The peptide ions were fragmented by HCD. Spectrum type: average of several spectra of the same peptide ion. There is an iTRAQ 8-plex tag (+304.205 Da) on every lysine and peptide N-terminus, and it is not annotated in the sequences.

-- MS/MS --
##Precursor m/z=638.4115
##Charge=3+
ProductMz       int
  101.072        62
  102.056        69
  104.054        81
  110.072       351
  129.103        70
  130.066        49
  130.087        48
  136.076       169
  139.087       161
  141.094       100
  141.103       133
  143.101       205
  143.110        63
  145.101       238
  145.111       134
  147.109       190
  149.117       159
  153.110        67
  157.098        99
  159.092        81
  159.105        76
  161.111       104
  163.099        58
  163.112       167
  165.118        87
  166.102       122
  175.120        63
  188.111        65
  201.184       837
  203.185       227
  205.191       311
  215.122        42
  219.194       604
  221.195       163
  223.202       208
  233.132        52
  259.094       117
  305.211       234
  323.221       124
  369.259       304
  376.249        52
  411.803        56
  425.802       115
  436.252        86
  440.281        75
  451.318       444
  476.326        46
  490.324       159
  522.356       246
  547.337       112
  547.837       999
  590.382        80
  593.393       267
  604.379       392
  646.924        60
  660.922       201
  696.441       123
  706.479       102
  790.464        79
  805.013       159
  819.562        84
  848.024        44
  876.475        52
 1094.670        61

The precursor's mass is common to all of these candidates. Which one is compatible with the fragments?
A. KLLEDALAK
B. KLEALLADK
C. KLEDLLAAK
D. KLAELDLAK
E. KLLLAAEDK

The answer is KLEDLLAAK, option C.

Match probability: 0.99
Assigned peaks: Imm-E (102.056), cleaved tag (305.211), b1 2+ (369.259), b2 2+ (425.802), y1 (451.318), b3 2+ (490.324), y2 (522.356), b4 2+ (547.837), y3 (593.393), b5 2+ (604.379), b6 2+ (660.922), b7 2+ (696.441), y4 (706.479), y5 (819.562), b4 (1094.670)